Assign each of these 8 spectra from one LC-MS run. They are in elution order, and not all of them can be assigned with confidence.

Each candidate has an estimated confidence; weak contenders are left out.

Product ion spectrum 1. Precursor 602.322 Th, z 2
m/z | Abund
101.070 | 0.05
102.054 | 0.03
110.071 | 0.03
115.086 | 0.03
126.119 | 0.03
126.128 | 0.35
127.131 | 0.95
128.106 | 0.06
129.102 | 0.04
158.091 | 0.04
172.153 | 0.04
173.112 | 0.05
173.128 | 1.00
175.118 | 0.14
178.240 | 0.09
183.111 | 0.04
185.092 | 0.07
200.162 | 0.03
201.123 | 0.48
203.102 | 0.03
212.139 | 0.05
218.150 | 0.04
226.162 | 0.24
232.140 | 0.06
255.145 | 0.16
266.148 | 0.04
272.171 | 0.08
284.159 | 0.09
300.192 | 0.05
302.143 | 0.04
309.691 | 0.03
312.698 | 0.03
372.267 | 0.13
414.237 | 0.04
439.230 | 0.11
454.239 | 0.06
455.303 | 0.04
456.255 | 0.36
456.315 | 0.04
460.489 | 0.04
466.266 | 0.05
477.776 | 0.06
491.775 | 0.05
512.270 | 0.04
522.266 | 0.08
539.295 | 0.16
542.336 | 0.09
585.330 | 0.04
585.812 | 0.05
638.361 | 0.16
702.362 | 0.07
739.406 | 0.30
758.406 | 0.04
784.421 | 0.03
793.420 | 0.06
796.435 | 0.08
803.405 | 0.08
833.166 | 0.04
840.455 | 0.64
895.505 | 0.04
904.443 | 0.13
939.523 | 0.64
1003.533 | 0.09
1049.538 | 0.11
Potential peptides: {"TVVTTVM[Oxidation]PSPR": 0.90}
Theoretical neutral mass: 1202.6329 Da
Backbone bonds with an ion: 7 of 10
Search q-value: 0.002
From protein: Uncharacterized protein (KCV87_07575, A0AA45L9R1)
Fragment matches:
158.09  y1-NH3
173.13  a2
175.12  y1
183.11  b2-H2O
201.12  b2
255.15  y2-NH3
272.17  y2
300.19  b3
439.23  y4-NH3
456.26  y4
539.30  y5-CH4SO
638.36  y6-CH4SO
702.36  y6
739.41  y7-CH4SO
803.41  y7
840.46  y8-CH4SO
904.44  y8
939.52  y9-CH4SO
1003.53  y9

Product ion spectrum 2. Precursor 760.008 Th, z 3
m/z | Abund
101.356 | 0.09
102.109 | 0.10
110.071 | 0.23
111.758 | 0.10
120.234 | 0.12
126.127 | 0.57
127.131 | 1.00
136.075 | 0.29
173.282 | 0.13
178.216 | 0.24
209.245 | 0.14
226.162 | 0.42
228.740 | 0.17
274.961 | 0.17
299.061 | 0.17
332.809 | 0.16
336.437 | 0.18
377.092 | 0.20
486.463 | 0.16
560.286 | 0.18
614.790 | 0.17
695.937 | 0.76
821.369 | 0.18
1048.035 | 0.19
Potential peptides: none found

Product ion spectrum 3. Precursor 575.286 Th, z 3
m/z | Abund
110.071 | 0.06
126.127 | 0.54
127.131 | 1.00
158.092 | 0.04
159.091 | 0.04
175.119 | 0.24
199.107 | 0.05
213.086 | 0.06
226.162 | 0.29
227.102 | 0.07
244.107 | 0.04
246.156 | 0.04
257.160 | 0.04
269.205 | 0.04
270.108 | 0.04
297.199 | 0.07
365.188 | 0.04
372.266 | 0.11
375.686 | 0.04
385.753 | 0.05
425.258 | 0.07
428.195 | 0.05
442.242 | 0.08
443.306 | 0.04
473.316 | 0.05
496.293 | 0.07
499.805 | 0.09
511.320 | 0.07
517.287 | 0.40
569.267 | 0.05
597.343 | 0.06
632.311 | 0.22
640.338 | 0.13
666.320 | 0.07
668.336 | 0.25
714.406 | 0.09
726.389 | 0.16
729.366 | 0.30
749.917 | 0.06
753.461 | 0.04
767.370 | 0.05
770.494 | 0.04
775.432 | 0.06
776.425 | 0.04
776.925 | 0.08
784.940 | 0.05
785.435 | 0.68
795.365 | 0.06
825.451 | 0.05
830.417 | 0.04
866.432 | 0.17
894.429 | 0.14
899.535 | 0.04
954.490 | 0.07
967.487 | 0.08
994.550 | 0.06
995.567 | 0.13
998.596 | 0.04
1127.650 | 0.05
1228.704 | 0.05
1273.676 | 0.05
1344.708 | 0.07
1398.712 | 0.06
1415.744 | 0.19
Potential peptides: {"VGERPEPETPDGWVR": 0.98}
Theoretical neutral mass: 1722.8325 Da
Backbone bonds with an ion: 7 of 14
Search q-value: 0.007
From protein: Zinc-binding dehydrogenase (KCV87_14315, A0AA45LC90)
Fragment matches:
158.09  y1-NH3
159.09  W immonium
175.12  y1
257.16  y2-NH3
270.11  int PDG
365.19  y6 2+
442.24  b4
517.29  y4
632.31  y5
640.34  a6
668.34  b6
729.37  y6
830.42  y7
866.43  a8
894.43  b8

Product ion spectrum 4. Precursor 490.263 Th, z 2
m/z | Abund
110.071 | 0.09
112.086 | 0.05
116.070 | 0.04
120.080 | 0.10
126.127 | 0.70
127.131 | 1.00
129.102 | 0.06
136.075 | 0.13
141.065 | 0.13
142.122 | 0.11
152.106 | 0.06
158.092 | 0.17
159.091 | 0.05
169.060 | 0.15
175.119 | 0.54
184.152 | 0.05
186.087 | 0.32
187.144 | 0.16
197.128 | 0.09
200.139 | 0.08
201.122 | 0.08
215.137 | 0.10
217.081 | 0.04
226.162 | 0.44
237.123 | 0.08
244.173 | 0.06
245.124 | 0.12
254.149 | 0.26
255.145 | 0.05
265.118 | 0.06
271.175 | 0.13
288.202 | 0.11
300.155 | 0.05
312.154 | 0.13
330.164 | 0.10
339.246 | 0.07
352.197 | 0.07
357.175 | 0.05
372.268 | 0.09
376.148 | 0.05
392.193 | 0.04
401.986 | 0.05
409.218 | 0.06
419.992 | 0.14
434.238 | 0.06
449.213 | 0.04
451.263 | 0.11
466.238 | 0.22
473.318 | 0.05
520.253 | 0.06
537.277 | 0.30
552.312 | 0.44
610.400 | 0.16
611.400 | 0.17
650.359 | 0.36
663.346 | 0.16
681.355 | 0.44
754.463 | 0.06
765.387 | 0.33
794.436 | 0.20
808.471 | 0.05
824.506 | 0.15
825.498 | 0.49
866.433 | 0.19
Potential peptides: {"LTDLAGFSR": 0.99}
Theoretical neutral mass: 978.5134 Da
Backbone bonds with an ion: 7 of 8
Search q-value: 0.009
From protein: Ribonuclease J (rnj, A0AA45R7L0)
Fragment matches:
112.09  R-NH3 immonium
120.08  F immonium
158.09  y1-NH3
175.12  y1
187.14  a2
197.13  b2-H2O
215.14  b2
245.12  y2-NH3
300.16  int DLA
312.15  b3-H2O
330.16  b3
357.18  int DLAG
392.19  y3-NH3
409.22  y3
449.21  y4-NH3
466.24  y4
520.25  y5-NH3
537.28  y5
650.36  y6
765.39  y7
866.43  y8

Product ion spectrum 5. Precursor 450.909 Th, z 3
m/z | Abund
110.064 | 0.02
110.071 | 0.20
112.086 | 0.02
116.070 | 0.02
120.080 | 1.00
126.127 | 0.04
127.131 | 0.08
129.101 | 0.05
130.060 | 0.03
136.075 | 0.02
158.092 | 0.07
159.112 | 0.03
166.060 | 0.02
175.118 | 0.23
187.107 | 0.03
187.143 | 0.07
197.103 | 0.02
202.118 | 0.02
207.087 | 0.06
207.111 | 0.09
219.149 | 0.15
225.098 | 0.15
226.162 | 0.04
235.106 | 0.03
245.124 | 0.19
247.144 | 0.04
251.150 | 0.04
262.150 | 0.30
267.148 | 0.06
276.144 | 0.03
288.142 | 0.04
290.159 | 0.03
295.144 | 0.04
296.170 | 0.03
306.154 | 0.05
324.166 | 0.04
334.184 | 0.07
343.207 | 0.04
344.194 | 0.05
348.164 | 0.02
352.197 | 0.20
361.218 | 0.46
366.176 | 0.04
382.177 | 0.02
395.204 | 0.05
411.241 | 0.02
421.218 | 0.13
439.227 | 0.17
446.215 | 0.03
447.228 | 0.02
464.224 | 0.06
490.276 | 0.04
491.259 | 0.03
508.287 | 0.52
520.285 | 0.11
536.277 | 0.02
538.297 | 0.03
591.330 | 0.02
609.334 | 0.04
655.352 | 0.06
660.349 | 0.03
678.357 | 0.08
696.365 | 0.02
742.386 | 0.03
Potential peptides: {"TIHSVASFFVSR": 0.99}
Theoretical neutral mass: 1349.7092 Da
Backbone bonds with an ion: 9 of 11
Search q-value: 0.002
From protein: Transaldolase (tal, A0AA45L4Q3)
Fragment matches:
110.07  H immonium
112.09  R-NH3 immonium
120.08  F immonium
158.09  y1-NH3
159.11  int SV-CO
175.12  y1
187.11  int SV
187.14  a2
197.10  int HS-CO
207.09  int HS-H2O
207.11  int SF-CO
219.15  int FV-CO
225.10  int HS
235.11  int SF
245.12  y2-NH3
247.14  int FV
251.15  int IH
262.15  y2
267.15  int FF-CO
295.14  int FF
306.15  int HSV-H2O
324.17  int HSV
334.18  b3-H2O
343.21  y3-H2O
344.19  y3-NH3
352.20  b3
361.22  y3
382.18  int SFF
395.20  int HSVA
421.22  b4-H2O
439.23  b4
490.28  y4-H2O
491.26  y4-NH3
508.29  y4
520.29  b5-H2O
538.30  b5
609.33  b6
655.35  y5
678.36  b7-H2O
696.37  b7
742.39  y6

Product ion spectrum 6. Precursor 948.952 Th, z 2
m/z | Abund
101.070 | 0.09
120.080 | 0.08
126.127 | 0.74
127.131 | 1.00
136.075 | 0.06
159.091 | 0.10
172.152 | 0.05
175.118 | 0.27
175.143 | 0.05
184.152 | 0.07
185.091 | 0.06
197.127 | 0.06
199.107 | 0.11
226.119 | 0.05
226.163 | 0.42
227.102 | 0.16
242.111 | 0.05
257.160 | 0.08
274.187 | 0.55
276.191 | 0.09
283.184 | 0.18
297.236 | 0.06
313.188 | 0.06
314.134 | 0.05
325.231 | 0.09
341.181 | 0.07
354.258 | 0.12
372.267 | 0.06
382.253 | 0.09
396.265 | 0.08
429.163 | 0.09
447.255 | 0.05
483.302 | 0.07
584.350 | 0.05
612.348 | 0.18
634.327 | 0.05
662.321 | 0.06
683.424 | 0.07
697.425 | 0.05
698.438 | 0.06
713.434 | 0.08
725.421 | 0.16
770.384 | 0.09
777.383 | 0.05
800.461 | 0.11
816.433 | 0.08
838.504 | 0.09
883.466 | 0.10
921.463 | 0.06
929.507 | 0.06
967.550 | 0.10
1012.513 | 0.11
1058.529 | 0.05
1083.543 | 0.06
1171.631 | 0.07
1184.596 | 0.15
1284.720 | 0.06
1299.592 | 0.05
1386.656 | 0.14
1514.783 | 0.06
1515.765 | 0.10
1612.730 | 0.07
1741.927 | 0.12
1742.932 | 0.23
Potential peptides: {"VGQPESDTAELFFSDVR": 0.99}
Theoretical neutral mass: 1895.8901 Da
Backbone bonds with an ion: 9 of 16
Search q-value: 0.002
From protein: Acyl-CoA dehydrogenase family protein (KCV87_12450, A0AA45R689)
Fragment matches:
101.07  Q immonium
120.08  F immonium
175.12  y1
257.16  a3
274.19  y2
314.13  int PES
429.16  int PESD
770.38  y6
883.47  y7
1012.51  y8
1083.54  y9
1184.60  y10
1386.66  y12
1612.73  y14

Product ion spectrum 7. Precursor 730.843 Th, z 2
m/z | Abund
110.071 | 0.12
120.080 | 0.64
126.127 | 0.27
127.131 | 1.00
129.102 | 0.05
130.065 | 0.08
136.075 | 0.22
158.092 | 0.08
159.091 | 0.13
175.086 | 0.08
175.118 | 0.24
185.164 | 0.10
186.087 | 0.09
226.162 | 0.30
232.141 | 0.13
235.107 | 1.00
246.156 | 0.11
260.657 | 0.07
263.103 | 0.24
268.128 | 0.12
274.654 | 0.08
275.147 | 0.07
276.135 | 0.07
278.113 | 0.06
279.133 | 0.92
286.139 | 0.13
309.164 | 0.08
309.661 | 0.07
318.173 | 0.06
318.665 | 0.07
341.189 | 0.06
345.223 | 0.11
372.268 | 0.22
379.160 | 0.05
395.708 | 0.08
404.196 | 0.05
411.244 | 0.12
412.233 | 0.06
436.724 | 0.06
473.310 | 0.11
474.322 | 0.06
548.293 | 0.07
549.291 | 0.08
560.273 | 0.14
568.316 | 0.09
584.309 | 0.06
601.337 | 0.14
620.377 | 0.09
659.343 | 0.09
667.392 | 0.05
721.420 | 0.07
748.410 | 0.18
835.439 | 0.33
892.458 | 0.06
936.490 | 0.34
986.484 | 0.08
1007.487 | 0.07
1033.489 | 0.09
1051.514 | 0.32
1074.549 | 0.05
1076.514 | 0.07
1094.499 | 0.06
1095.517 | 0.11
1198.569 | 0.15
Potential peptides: {"DFFDTSFQQLGR": 0.99}
Theoretical neutral mass: 1459.6732 Da
Backbone bonds with an ion: 9 of 11
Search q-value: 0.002
From protein: GyrI-like domain-containing protein (KCV87_25030, A0AA45L4B9)
Fragment matches:
120.08  F immonium
158.09  y1-NH3
175.12  y1
232.14  y2
235.11  a2
263.10  b2
345.22  y3
584.31  y5-NH3
601.34  y5
748.41  y6
835.44  y7
936.49  y8
1033.49  y9-H2O
1051.51  y9
1198.57  y10

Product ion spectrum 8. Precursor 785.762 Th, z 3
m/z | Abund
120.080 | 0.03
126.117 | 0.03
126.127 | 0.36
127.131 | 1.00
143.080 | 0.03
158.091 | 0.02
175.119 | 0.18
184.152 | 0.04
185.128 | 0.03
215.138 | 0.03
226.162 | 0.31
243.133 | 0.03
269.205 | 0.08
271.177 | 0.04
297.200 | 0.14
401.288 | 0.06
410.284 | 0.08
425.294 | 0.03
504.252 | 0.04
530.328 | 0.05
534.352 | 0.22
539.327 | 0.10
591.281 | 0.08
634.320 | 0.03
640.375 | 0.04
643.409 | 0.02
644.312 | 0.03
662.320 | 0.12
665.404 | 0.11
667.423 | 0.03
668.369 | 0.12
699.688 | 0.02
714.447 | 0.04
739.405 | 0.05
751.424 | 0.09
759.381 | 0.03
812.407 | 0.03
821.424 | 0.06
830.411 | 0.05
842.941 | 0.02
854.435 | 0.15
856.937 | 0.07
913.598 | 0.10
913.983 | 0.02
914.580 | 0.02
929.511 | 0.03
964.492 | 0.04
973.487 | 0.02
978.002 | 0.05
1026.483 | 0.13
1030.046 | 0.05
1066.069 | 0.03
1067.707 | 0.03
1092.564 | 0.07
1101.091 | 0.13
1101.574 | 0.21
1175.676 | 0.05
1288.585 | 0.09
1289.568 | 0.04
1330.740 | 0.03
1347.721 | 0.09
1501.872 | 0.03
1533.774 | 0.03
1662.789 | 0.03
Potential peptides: unassigned

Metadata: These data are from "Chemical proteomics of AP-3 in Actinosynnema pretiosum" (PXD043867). The sample was obtained from Actinosynnema pretiosum. Experimental condition: strain: ATCC 31280; material: mycelium cell lysate; genotype: wild type; extract: photoaffinity probe pull-down, streptavidin enrichment; tmt mix: dead-YNE control probe (126) and QG-YNE AP-3 probe (127). Digestion: trypsin. Fragment spectra were generated by HCD and measured on Orbitrap Fusion Lumos.